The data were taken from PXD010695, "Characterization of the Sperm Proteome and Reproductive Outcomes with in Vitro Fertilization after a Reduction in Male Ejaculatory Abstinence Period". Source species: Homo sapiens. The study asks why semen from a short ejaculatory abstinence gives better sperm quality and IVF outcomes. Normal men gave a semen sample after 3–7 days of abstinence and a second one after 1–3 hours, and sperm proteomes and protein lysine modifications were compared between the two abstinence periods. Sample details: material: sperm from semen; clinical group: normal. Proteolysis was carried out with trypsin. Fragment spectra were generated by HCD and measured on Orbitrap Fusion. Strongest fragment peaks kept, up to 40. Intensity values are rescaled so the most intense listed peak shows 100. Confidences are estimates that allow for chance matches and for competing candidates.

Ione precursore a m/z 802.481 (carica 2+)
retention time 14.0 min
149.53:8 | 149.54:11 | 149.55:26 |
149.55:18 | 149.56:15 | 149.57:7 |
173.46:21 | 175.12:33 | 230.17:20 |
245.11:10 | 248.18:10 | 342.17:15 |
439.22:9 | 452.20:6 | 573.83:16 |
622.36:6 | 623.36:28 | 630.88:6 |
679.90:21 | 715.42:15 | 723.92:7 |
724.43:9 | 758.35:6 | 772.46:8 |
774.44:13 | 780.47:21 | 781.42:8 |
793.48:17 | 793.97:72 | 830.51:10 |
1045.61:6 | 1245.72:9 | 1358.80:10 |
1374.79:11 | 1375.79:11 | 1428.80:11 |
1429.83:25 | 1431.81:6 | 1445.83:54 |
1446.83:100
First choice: (tmt)-NK(tmt)ETNTVLAR
Conf.: high
Could also be: none close
Mods: a TMT 6/10/11-plex tag on the N-terminus and a TMT 6/10/11-plex tag on K2 | Monoisotopic mass: 1602.9459 Da | Bond coverage: 7 of 9 | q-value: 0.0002 | Protein: RalBP1-associated Eps domain-containing protein 1 (REPS1, Q96D71) | Protein positions: 755-764 | Neutral mass: 1602.947 Da
Ions assigned:
149.53:8 unknown | 149.54:11 unknown | 149.55:26 unknown |
149.55:18 unknown | 149.56:15 unknown | 149.57:7 unknown |
173.46:21 unknown | 175.12:33 y1 | 230.17:20 cleaved tag |
245.11:10 unknown | 248.18:10 unknown | 342.17:15 unknown |
439.22:9 unknown | 452.20:6 unknown | 573.83:16 b6^2 |
622.36:6 y9-NH3^2 | 623.36:28 b7^2 | 630.88:6 y9^2 |
679.90:21 b8^2 | 715.42:15 b9^2 | 723.92:7 unknown |
724.43:9 unknown | 758.35:6 unknown | 772.46:8 unknown |
774.44:13 y7 | 780.47:21 unknown | 781.42:8 unknown |
793.48:17 prec-H2O^2 | 793.97:72 prec-NH3^2 | 830.51:10 b3 |
1045.61:6 b5 | 1245.72:9 b7 | 1358.80:10 b8 |
1374.79:11 unknown | 1375.79:11 unknown | 1428.80:11 unknown |
1429.83:25 b9 | 1431.81:6 unknown | 1445.83:54 unknown |
1446.83:100 unknown